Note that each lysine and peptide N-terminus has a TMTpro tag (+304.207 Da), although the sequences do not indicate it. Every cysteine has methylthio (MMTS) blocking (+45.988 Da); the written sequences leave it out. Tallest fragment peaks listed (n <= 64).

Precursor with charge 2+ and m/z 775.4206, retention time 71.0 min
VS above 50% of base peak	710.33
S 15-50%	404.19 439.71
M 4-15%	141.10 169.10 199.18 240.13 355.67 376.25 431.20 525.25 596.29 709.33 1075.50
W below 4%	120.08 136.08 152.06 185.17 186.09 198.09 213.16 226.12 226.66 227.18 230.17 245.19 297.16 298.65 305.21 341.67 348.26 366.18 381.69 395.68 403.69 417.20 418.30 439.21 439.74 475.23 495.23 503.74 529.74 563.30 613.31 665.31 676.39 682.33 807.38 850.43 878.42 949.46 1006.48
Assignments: 245.19 y2 | 376.25 b1 | 525.25 b2 | 596.29 b3 | 710.33 b4 | 807.38 b5 | 878.42 b6 | 949.46 b7 | 1006.48 b8 | 227.18 y2-18 | 1075.50 b9-18 | 348.26 a1 | 682.33 a4 | 850.43 a6 | 141.10 int(PA-28) | 169.10 int(PA) | 185.17 int(VI-28) | 186.09 int(AN) | 213.16 int(VI) | 240.13 int(PAA) | 297.16 int(PAAG) | 305.21 cleaved tag
Candidates:
#1 ACANPAAGSVILL - very strong
Modified residues: only the fixed ones
Calculated mass: 1548.8329 Da
Precursor error: -4.0 ppm
Matched intensity: 61%
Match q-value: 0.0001
Cleavage: one end was not made by the enzyme

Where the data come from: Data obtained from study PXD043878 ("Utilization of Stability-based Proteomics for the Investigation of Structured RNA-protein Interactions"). The sample originates from Homo sapiens. Sample details: strain: LNCaP; material: nuclear lysate. Digest: trypsin. Fragmentation by HCD; spectra measured on Orbitrap Exploris 480.